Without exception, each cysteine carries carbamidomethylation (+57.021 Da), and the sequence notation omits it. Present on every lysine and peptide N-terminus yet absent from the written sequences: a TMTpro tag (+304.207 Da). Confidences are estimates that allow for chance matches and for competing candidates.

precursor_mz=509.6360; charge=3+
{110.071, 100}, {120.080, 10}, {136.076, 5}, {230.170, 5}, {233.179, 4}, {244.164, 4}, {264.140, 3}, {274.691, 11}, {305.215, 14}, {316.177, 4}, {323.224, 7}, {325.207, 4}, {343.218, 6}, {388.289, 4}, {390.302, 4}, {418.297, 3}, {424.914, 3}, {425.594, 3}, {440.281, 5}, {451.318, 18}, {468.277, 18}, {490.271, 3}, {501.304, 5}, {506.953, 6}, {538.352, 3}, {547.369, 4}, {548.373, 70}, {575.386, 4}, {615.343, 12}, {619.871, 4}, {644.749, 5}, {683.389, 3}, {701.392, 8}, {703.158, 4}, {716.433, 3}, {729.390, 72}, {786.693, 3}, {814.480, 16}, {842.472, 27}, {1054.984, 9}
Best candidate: YFNIHPK 0.99
Modifications: only the fixed ones
Formula: C61[13C]14H113N13[15N]4O16
Explained intensity: 79%
Bonds covered: 6 of 6
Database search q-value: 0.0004
Measured neutral mass: 1525.886 Da
Order not fixed by the main ion series: none
Fragment assignments:
{110.071, 100} <H immonium>, {120.080, 10} <F immonium>, {136.076, 5} <Y immonium>, {230.170, 5} <?>, {233.179, 4} <?>, {244.164, 4} <?>, {264.140, 3} <?>, {274.691, 11} <y_2^2+>, {305.215, 14} <cleaved tag>, {316.177, 4} <?>, {323.224, 7} <?>, {325.207, 4} <?>, {343.218, 6} <y_3^2+>, {388.289, 4} <?>, {390.302, 4} <?>, {418.297, 3} <?>, {424.914, 3} <?>, {425.594, 3} <?>, {440.281, 5} <a_1>, {451.318, 18} <y_1>, {468.277, 18} <b_1>, {490.271, 3} <b_5^2+>, {501.304, 5} <?>, {506.953, 6} <?>, {538.352, 3} <?>, {547.369, 4} <?>, {548.373, 70} <y_2>, {575.386, 4} <?>, {615.343, 12} <b_2>, {619.871, 4} <?>, {644.749, 5} <?>, {683.389, 3} <?>, {701.392, 8} <a_3>, {703.158, 4} <?>, {716.433, 3} <?>, {729.390, 72} <b_3>, {786.693, 3} <?>, {814.480, 16} <a_4>, {842.472, 27} <b_4>, {1054.984, 9} <?>

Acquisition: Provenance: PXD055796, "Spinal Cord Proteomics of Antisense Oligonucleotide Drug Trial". Source species: Homo sapiens. The sample: run type: fraction series; material: spinal cord tissue; extract: high-pH reversed-phase peptide fraction; fraction: 28. Protein digestion was performed with trypsin. For these measurements the instrument was Orbitrap Astral and fragmentation was done by HCD.